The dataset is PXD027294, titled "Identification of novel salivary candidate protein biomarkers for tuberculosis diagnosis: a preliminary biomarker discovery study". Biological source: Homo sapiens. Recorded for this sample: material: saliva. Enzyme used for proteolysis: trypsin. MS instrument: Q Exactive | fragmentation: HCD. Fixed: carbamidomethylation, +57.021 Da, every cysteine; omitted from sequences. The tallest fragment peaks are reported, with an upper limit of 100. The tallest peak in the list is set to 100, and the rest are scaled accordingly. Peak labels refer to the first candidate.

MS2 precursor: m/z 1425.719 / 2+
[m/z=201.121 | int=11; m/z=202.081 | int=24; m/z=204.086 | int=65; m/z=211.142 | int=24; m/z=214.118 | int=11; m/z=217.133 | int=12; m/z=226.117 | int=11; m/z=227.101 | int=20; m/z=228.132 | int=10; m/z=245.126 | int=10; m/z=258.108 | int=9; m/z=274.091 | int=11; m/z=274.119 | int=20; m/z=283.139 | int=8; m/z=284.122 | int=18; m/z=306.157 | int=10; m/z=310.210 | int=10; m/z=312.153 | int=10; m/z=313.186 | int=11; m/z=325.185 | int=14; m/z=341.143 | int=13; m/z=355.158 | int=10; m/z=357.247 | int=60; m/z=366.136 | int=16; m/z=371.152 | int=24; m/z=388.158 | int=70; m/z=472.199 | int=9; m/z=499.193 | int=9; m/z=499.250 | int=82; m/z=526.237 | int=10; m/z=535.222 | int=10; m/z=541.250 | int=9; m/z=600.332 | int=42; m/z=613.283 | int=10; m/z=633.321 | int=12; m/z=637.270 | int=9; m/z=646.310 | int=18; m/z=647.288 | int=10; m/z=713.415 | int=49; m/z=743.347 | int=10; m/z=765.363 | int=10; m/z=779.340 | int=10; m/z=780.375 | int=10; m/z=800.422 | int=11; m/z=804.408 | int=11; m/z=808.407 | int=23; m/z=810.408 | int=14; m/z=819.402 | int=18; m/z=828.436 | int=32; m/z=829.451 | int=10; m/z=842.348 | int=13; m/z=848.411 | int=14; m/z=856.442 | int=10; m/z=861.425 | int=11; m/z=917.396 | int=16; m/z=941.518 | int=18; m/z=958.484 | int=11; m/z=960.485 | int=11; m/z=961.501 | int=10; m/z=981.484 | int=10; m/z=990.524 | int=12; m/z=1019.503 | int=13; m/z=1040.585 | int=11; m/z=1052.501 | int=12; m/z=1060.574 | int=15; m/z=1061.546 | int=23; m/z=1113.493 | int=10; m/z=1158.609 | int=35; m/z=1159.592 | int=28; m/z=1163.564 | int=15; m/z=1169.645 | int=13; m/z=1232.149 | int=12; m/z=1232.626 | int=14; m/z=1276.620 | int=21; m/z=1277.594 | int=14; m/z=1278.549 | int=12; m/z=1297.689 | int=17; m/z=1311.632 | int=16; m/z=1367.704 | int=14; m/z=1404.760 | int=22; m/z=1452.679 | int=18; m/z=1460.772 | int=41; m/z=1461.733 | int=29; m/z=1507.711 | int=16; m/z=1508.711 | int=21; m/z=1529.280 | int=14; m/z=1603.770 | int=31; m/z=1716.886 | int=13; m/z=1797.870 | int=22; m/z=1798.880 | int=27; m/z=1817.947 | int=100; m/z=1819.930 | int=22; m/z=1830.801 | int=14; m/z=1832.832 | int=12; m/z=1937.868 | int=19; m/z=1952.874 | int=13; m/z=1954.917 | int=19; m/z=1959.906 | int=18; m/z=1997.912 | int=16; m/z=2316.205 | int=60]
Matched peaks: 357.247 is y(3)+ +PIK; 600.332 is y(6)+ +GGE; 713.415 is y(7)+ +L; 828.436 is y(8)+ +D; 941.518 is y(9)+ +I; 1040.585 is y(10)+ +V; 1169.645 is y(11)+ +E; 1297.689 is y(12)+ +Q; 1460.772 is y(13)+ +Y; 1817.947 is y(16)+ +PFI; 2316.205 is y(21)+; 1158.609 is y(21)++; 1232.149 is y(22)++ +F; 202.081 is b(2)+ +SN; 388.158 is b(3)+ +W; 535.222 is b(4)+ +F; 1277.594 is b(11)+; 1113.493 is b(10)-NH3+; 228.132 is internal LGG; 284.122 is internal PEG; 313.186 is internal SKP; 341.143 is internal GGEP; 371.152 is internal PEGS; 499.250 is internal PEGSK
Best hit: SNWFPEGSKPFIYQEVIDLGGEPIK (very strong)
PTMs: none; Formula: C134H196N30O39; Cleavages seen: 14 of 24; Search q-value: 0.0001; Protein: Alpha-amylase 1A (AMY1A, P0DUB6); Protein positions: 234-258; Organism: Homo sapiens; Measured neutral mass: 2849.423 Da; Cleavage: one end was not made by the enzyme